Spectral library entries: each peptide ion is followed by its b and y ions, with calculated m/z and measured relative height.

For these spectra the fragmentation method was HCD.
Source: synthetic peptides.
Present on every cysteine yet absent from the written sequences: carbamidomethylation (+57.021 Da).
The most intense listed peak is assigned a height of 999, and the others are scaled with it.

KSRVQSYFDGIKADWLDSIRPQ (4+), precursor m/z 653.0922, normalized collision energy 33
715.373 : 999 y6, 600.346 : 500 y5, 147.076 : 289 y1, 828.457 : 277 y7, 798.412 : 186 b14 2+, 244.129 : 173 y2, 400.230 : 142 y3, 513.314 : 125 y4,
425.233 : 115 b7 2+, 1014.537 : 104 y8, 891.452 : 103 b15 2+, 498.767 : 93 b8 2+, 641.333 : 89 b11 2+, 664.852 : 81 y11 2+, 807.418 : 81 y14 2+, 1200.601 : 74 y10,
880.952 : 73 y15 2+, 789.413 : 72 b20 3+, 1129.564 : 67 y9, 556.280 : 67 b9 2+, 740.899 : 67 b13 2+, 705.380 : 64 b12 2+, 632.332 : 64 b16 3+, 584.791 : 64 b10 2+,
532.611 : 61 b14 3+, 594.637 : 57 b15 3+, 849.458 : 52 b7, 749.904 : 49 y13 2+, 1281.659 : 48 b11, 827.756 : 45 y21 3+, 1111.553 : 43 b9, 599.362 : 43 b5,
1168.575 : 32 b10, 1006.000 : 31 y17 2+, 343.701 : 31 b6 2+, 670.674 : 24 b17 3+, 671.002 : 22 y17 3+, 494.268 : 22 b13 3+, 686.394 : 21 b6, 565.285 : 15 y9 2+

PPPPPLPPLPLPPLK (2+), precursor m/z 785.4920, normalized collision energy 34
454.302 : 999 y4, 639.913 : 980 y12 2+, 688.439 : 775 y13 2+, 736.966 : 446 y14 2+, 195.113 : 435 b2, 1375.871 : 359 y13, 971.629 : 323 y9, 1181.766 : 321 y11,
591.386 : 313 y11 2+, 357.250 : 313 y3, 1278.818 : 297 y12, 147.113 : 228 y1, 486.318 : 206 y9 2+, 1116.682 : 126 b11, 664.439 : 126 y6, 906.545 : 124 b9,
599.355 : 94 b6, 874.576 : 94 y8, 260.197 : 76 y2, 1084.713 : 70 y10, 292.166 : 68 b3, 696.408 : 50 b7, 542.860 : 42 y10 2+

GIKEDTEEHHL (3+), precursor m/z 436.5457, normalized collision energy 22
569.262 : 999 y9 2+, 383.180 : 379 y6 2+, 588.768 : 264 b10 2+, 132.102 : 244 y1, 543.277 : 210 b5, 535.262 : 194 y4, 406.220 : 186 y3, 269.161 : 169 y2,
171.113 : 133 b2, 664.305 : 117 y5